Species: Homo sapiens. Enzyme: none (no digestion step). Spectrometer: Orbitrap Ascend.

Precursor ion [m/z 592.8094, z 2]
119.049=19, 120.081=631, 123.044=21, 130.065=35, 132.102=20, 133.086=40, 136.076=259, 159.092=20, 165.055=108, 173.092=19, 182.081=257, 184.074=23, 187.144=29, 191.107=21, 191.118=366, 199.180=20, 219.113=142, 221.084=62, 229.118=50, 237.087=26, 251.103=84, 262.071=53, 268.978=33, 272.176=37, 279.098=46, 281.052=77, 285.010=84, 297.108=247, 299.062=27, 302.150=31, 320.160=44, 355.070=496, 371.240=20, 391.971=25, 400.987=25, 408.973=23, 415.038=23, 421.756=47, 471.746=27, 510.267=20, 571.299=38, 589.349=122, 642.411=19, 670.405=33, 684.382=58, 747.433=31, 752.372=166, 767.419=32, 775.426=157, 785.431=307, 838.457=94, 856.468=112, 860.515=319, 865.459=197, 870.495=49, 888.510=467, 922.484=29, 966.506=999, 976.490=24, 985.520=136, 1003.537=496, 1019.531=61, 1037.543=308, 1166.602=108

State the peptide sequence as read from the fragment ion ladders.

A neutral mass of 1183.604 Da follows from the precursor at m/z 592.8094 with charge 2+.

y ladder as read from the C-terminus, with water plus a proton (19.018) as the base:
y1 182.081: +163.063 = Y
y2 297.108: +115.027 = D
y 752.372: +455.264 = a gap (residues unknown)
y 865.459: +113.087 = L/I
y 966.506: +101.047 = T
y 1037.543: +71.037 = A
Beyond the last y ion, up to the whole peptide (MH+): 147.07 = F

The b ions, taken from the N-terminus, build up from a proton (1.007):
b2 219.113: +218.106 = a gap, perhaps A + F
b3 320.160: +101.047 = T
b5 589.349: +269.189 = a gap, perhaps L/I + R
b6 775.426: +186.077 = W
b7 888.510: +113.084 = L/I
b8 1003.537: +115.027 = D
Going from the last b ion to the whole peptide (MH+ minus water): 163.06 = Y

b 589.349 plus y 752.372 differs from the neutral mass plus two protons by 156.10 = R

The peptide that matches is FATLRWIDY, with a calculated mass of 1183.603 Da. The masses do not tell L from I, so that choice is not read from the ladders.

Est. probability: 99%
Identified fragments:
966.506  y7
120.081  imm. F
1003.537  b8
888.510  b7
191.118  a2
860.515  a7
1037.543  y8
136.076  imm. Y
182.081  y1
297.108  y2
865.459  y6
752.372  y5
775.426  b6
219.113  b2
985.520  b8-H2O
589.349  b5
1019.531  y8-H2O
229.118  int(ID)
870.495  b7-H2O
279.098  y2-H2O
320.160  b3
571.299  int(RWID)
747.433  a6
302.150  b3-H2O
159.092  imm. W
510.267  y8-H2O 2+
371.240  int(TLR)
173.092  int(AT)